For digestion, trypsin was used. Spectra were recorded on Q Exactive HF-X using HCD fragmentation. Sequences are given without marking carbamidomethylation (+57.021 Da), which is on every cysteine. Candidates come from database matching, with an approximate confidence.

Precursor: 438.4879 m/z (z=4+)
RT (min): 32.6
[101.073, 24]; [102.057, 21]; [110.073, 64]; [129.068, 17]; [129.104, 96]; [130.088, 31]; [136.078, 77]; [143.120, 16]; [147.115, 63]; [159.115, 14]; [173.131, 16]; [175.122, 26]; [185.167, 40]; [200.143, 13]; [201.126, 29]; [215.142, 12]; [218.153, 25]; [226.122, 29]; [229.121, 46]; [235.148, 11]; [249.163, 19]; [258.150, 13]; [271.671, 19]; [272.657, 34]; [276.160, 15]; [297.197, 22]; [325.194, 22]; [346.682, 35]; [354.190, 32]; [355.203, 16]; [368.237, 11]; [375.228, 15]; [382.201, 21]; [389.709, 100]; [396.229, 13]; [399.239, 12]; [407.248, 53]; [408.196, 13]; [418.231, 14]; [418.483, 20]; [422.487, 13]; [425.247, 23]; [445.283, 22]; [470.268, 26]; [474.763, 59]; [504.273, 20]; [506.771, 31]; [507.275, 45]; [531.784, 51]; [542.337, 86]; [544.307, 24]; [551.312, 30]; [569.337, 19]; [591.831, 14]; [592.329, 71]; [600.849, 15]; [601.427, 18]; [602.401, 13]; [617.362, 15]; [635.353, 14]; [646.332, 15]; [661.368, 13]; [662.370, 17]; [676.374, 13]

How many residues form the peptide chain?
17 amino acid residues.

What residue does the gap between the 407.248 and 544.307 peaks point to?
Observed 137.059, residue mass 137.059, matched to histidine (H).

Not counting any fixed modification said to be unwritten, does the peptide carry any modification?
Yes - oxidation on M11.

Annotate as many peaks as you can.
b7++ 389.709, y1-H2O+ 129.104, y6+ 542.337, imm. Y 136.078, imm. H 110.073, y1+ 147.115, b9++ 474.763, b4+ 407.248, b10++ 531.784, b5++ 272.657, b6++ 354.190, y1-NH3+ 130.088, y2-NH3+ 201.126, internal PGA 226.122, y2+ 218.153, b5+ 544.307, internal GA-CO 101.073, y5+ 445.283, y6++ 271.671, internal GA 129.068, y3++ 159.115, y2-H2O+ 200.143, precursor-CH4SO++++ 422.487, internal PGAVA 396.229

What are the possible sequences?
1) HGVIHYAVANM[+15.9949]PGAVAK - 99%

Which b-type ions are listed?
b4, b5, b6, b7, b9 and b10.

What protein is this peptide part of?
Alanine dehydrogenase (ald, A0AAW9JKQ8, Carnobacterium maltaromaticum), residues 291 to 307.